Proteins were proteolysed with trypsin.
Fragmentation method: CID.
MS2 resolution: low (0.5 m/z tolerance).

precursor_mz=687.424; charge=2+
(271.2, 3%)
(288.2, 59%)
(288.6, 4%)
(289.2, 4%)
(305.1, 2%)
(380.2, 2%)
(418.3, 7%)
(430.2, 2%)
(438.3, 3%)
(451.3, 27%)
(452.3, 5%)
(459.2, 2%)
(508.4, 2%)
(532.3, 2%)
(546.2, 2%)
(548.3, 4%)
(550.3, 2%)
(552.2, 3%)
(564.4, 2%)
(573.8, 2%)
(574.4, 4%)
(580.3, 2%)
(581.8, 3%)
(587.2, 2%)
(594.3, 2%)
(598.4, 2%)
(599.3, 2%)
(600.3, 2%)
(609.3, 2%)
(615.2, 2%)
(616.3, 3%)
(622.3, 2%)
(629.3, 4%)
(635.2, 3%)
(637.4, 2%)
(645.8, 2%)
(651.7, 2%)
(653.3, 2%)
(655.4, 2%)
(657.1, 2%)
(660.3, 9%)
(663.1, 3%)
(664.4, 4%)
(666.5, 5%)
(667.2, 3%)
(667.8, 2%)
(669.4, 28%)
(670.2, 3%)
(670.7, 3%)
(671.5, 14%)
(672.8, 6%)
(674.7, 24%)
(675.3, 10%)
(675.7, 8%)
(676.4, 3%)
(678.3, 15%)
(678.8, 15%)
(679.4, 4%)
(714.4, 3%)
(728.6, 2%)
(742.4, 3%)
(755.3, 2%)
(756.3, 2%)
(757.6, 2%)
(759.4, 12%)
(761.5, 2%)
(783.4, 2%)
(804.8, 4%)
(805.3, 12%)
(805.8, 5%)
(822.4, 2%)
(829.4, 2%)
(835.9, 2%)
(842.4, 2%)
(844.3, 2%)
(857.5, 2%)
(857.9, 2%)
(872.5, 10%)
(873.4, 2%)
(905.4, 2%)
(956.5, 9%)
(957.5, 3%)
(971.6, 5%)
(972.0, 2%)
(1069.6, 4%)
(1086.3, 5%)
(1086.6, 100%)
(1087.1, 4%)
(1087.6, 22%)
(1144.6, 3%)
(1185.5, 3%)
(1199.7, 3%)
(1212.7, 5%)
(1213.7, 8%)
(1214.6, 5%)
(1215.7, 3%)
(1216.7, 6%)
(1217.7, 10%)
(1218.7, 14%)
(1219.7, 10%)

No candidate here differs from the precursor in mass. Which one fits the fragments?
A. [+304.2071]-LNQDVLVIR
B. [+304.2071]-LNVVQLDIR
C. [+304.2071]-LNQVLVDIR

C - [+304.2071]-LNQVLVDIR. Tally of matched b and y ions: 10 for A, 8 for B and 13 for C.

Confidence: 0.99
Fragment matches: 288.2 = y2 | 714.4 = y6 | 956.5 = y8 | 418.3 = b1 | 532.3 = b2 | 660.3 = b3 | 759.4 = b4 | 872.5 = b5 | 971.6 = b6 | 1086.6 = b7 | 1199.7 = b8 | 271.2 = y2-NH3 | 598.4 = y5-NH3 | 742.4 = b4-NH3 | 1069.6 = b7-NH3 | 678.3 = parent-H2O++ | 873.4 = b5 iso1 | 957.5 = y8 iso1